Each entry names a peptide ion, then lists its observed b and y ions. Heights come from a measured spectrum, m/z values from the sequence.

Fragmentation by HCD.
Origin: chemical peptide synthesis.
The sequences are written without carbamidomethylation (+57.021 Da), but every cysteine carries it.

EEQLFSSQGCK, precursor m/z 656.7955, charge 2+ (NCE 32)
147.113	6	y1
259.092	10	b2
307.143	13	y2
364.165	30	y3
387.151	28	b3
407.182	2	y7++
463.724	1	y8++
492.223	11	y4
500.235	6	b4
579.255	31	y5
647.304	1	b5
666.288	95	y6
813.356	100	y7
926.440	40	y8
1054.499	9	y9

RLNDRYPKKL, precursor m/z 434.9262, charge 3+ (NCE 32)
132.102	15	y1
260.197	14	y2
270.192	2	b2
328.185	29	b5++
384.235	4	b3
402.758	1	y6++
409.717	14	b6++
458.243	8	b7++
485.345	1	y4
499.262	27	b4
517.293	1	y8++
522.291	100	b8++
586.338	33	b9++
655.363	2	b5
915.480	2	b7

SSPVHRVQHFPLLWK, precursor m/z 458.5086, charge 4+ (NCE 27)
147.113	7	y1
175.071	20	b2
328.710	18	y5++
333.192	8	y2
402.244	4	y6++
446.276	8	y3
470.774	1	y7++
487.614	6	y11+++
514.773	18	b9++
520.637	7	y12+++
552.988	100	y13+++
559.360	6	y4
581.998	8	y14+++
588.307	7	b10++
656.413	33	y5
662.388	1	y10++
730.917	25	y11++
749.917	1	b13++
780.452	6	y12++
803.481	2	y6
891.480	1	b8
940.540	1	y7

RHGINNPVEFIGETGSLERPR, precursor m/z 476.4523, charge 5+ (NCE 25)
175.119	3	y1
272.172	10	y2
339.846	3	b9+++
346.683	36	b6++
395.209	14	b7++
407.730	5	y7++
444.744	12	b8++
458.254	25	y8++
509.265	44	b9++
522.775	12	y9++
551.286	100	y10++
578.316	3	b5
582.799	17	b10++
607.828	16	y11++
681.362	10	y12++
692.359	9	b6
745.884	23	y13++
1017.522	3	b9

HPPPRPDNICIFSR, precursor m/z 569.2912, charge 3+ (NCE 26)
175.119	1	y1
235.119	21	b2
262.151	1	y2
293.166	1	b5++
341.671	1	y5++
399.206	3	b7++
409.219	1	y3
512.770	1	b9++
522.303	1	y4
561.274	1	y9++
592.785	1	b10++
639.325	1	y10++
649.327	1	b11++
682.334	2	y5
687.851	13	y11++
722.861	1	b12++
736.377	69	y12++
766.377	1	b13++
784.904	100	y13++
795.418	1	y6
909.461	4	y7
1121.541	1	y9

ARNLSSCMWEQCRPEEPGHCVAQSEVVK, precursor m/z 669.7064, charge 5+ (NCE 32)
147.113	77	y1
173.128	21	y3++
228.140	15	b4++
246.181	34	y2
271.656	14	b5++
315.172	14	b6++
342.188	27	b3
345.250	15	y3
455.272	36	b4
542.305	52	b5
553.747	13	b9++
561.324	13	y5
578.793	31	y10++
607.969	9	y16+++
629.337	53	b6
655.830	68	y12++
661.312	46	y17+++
689.383	14	y6
703.998	27	y18+++
747.013	65	y19+++
760.420	44	y7
789.367	100	b7
809.039	89	y20+++
840.364	14	b13++
852.719	36	y21+++
859.488	34	y8
920.408	68	b8
991.465	13	y17++
1019.519	39	y9
1055.494	14	y18++
1106.487	13	b9

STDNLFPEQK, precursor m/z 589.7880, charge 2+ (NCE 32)
147.113	7	y1
189.087	15	b2
275.171	17	y2
304.114	4	b3
404.214	6	y3
418.157	8	b4
501.267	100	y4
531.241	11	b5
648.335	50	y5
678.309	2	b6
761.419	10	y6
875.462	8	y7
990.489	17	y8

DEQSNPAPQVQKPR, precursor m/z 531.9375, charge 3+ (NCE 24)
175.119	1	y1
200.637	1	y3++
245.077	19	b2
264.666	1	y4++
272.172	2	y2
314.200	1	y5++
373.135	12	b3
378.230	1	y6++
400.267	1	y3
426.756	30	y7++
460.167	5	b4
462.275	5	y8++
510.801	100	y9++
528.325	2	y4
567.823	20	y10++
574.210	4	b5
611.339	45	y11++
627.394	1	y5
661.820	1	b12++
671.263	1	b6
675.368	27	y12++
739.889	1	y13++
742.300	1	b7
755.452	1	y6
852.505	10	y7
923.542	1	y8
967.412	1	b9
1020.595	1	y9
1066.480	1	b10
1134.638	1	y10

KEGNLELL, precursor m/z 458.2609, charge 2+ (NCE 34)
132.102	100	y1
245.186	48	y2
258.145	4	b2
315.166	2	b3
336.172	1	b6++
429.209	14	b4
542.293	37	b5
671.336	66	b6
784.420	24	b7

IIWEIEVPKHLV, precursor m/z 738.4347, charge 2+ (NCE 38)
227.175	30	b2
231.170	8	y2
368.229	76	y3
413.255	16	b3
496.324	9	y4
542.297	23	b4
593.377	100	y5
692.445	18	y6
821.488	13	y7
934.572	18	y8
1063.615	12	y9
1249.694	13	y10

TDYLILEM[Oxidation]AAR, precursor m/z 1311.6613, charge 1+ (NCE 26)
175.119	16	y1
464.229	29	y4
493.229	11	b4
606.313	9	b5
719.397	8	b6
848.440	7	b7
995.475	6	b8
1066.513	10	b9
1095.587	100	y9
1137.550	10	b10

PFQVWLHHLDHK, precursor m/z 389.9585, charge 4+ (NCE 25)
147.113	20	y1
245.128	36	b2
284.172	38	y2
373.187	100	b3
393.704	41	y6++
399.199	8	y3
450.246	47	y7++
472.255	29	b4
512.283	12	y4
543.286	24	y8++
592.820	6	y9++
649.342	37	y5
658.335	7	b5
786.401	7	y6

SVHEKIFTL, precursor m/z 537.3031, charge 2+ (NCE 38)
132.102	100	y1
187.108	16	b2
233.150	66	y2
324.167	61	b3
444.253	49	y7++
453.209	50	b4
581.304	24	b5
694.388	23	b6
750.440	13	y6